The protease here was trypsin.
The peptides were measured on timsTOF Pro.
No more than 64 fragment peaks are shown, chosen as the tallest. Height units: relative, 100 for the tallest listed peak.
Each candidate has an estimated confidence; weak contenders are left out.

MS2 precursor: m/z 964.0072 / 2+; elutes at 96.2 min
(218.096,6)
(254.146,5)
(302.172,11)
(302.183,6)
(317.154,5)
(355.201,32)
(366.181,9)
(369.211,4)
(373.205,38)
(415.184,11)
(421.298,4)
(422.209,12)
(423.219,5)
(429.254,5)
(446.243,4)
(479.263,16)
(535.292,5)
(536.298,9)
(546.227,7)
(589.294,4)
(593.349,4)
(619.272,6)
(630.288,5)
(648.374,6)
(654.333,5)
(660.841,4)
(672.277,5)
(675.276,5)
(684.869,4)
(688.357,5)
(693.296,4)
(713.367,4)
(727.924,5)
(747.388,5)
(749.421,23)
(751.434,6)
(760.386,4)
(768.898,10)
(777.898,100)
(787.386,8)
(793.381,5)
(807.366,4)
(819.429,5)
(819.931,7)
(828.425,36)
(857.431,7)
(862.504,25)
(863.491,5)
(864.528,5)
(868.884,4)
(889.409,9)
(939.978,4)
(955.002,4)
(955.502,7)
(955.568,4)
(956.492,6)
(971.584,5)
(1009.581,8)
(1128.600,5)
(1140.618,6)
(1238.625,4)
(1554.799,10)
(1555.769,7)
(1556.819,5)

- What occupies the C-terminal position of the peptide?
  K, that is, lysine.

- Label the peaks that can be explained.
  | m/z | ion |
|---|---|
| 422.209 | y4+ |
| 535.292 | y5+ |
| 648.374 | y6+ |
| 749.421 | y7+ |
| 862.504 | y8+ |
| 1009.581 | y9+ |
| 1140.618 | y10+ |
| 1554.799 | y14+ |
| 777.898 | y14++ |
| 828.425 | y15++ |
| 373.205 | b4+ |
| 787.386 | b8+ |
| 1238.625 | y11-NH3+ |
| 768.898 | y14-H2O++ |
| 819.429 | y15-H2O++ |
| 254.146 | b3-H2O+ |
| 355.201 | b4-H2O+ |
| 654.333 | b7-H2O+ |
| 955.002 | precursor-H2O++ |
| 955.502 | precursor-NH3++ |
| 302.172 | internal-SIT |
| 415.184 | internal-PTTD |
| 546.227 | internal-PTTDM |
| 693.296 | internal-PTTDMF |
| 819.931 | y15-H2O++ isotope |

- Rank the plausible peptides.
  ASITPTTDMFITLLSMGK (99%)

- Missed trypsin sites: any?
  It has none.

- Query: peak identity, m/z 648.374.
  Identity of m/z 648.374: y6+ - the last 6 residues (LLSMGK), charge 1+.